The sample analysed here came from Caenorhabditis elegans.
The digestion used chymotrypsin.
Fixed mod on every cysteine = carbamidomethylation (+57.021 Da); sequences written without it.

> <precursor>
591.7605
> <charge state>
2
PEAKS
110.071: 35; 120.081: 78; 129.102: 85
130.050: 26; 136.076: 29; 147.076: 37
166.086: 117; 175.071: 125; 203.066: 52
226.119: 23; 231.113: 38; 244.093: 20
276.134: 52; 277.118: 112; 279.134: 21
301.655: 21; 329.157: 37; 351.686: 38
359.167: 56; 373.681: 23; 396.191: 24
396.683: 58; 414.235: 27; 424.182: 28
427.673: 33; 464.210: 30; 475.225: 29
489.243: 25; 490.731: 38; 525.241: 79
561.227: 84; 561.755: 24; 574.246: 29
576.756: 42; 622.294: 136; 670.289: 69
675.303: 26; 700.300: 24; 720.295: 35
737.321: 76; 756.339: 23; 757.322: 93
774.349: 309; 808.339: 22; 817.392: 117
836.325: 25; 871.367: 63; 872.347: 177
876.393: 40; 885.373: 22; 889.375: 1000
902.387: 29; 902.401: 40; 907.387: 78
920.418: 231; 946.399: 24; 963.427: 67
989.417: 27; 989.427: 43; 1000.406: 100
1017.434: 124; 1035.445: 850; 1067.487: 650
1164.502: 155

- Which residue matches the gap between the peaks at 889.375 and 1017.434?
  That is a gap of 128.059, so it matches glutamine (Q) (residue mass 128.059).

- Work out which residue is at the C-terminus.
  Phenylalanine, symbol F.

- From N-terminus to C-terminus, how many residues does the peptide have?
  It contains 10 residues.

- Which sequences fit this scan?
  DSSRDRGDQF
Confidence: very strong, 99%

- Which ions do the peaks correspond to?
  120.081 imm. F; 166.086 y1; 175.071 a2; 203.066 b2; 244.093 internal DQ; 276.134 y2-H2O; 277.118 y2-NH3; 329.157 internal DRG; 359.167 b6++; 490.731 y8++; 525.241 y9-H2O++; 561.227 b5; 622.294 y5; 700.300 b6-NH3; 720.295 y6-NH3; 737.321 y6; 756.339 b7-H2O; 757.322 b7-NH3; 774.349 b7; 871.367 b8-H2O; 872.347 b8-NH3; 876.393 y7-NH3; 889.375 b8; 963.427 y8-NH3; 1000.406 b9-NH3; 1017.434 b9; 1067.487 y9

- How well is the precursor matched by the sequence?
  m/z calculated: 591.7603. Resulting error: +0.3 ppm.

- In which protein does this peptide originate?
  peptidylprolyl isomerase (fkb-6, O45418), residues 51 to 60.

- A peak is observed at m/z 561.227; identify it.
  m/z 561.227, ion b5, the first 5 residues (DSSRD), charge 1+.